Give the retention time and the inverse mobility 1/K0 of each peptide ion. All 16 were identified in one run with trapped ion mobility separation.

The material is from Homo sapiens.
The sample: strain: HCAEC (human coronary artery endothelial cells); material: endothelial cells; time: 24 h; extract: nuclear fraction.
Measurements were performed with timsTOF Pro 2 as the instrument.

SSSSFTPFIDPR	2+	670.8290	32.9	0.965
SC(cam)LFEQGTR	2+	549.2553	14.8	0.858
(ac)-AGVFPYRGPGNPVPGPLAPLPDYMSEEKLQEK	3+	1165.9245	47.8	1.127
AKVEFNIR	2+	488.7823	14.6	0.846
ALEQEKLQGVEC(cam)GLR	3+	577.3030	20.8	0.839
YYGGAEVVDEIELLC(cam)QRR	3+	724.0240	42.7	0.966
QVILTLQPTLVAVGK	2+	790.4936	44.1	1.065
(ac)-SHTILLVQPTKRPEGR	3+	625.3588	18.4	0.892
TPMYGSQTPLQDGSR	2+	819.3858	18.7	1.013
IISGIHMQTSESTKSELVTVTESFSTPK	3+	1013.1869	36.8	1.069
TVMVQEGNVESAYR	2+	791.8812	20.2	1.002
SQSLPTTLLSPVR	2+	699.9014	35.4	0.983
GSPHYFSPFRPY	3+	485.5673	27.7	0.746
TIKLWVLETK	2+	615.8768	34.6	0.920
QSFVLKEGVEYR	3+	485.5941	20.7	0.815
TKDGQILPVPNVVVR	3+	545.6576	33.0	0.806